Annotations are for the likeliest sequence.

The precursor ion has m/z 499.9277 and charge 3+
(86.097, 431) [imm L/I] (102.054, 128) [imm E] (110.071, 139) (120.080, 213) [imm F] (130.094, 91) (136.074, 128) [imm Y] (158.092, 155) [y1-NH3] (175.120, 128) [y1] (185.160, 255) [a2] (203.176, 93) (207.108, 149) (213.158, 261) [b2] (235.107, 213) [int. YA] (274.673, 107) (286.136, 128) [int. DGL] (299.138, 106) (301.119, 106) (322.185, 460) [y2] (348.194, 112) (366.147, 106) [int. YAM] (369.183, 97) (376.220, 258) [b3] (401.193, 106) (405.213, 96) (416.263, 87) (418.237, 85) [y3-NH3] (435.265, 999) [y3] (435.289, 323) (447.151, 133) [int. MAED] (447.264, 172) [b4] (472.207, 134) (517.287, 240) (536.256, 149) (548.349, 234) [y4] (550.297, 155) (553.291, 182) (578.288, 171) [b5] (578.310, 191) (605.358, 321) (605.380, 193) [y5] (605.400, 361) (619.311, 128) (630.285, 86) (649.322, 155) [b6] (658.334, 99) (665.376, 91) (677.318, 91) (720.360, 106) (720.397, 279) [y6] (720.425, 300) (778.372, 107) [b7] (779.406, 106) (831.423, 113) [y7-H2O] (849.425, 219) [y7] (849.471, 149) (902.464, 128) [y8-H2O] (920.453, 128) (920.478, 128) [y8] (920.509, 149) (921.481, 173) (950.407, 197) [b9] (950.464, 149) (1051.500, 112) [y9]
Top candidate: VIYAMAEDGLLFR
How sure: confident, 99%
Matched intensity: 55%; Cleavages seen: 11 of 12; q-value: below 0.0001; Protein: Cationic amino acid transporter 3 (SLC7A3, Q8WY07); Position in protein: 359-371; Species: Homo sapiens; Observed mass: 1496.761 Da; Order taken from the database: V1-I2

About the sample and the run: Source organism: Homo sapiens. Experimental condition: material: induced pluripotent stem cells; strain: 32R1-P32. The protein sample was treated with trypsin for digestion. Acquired on TripleTOF 5600.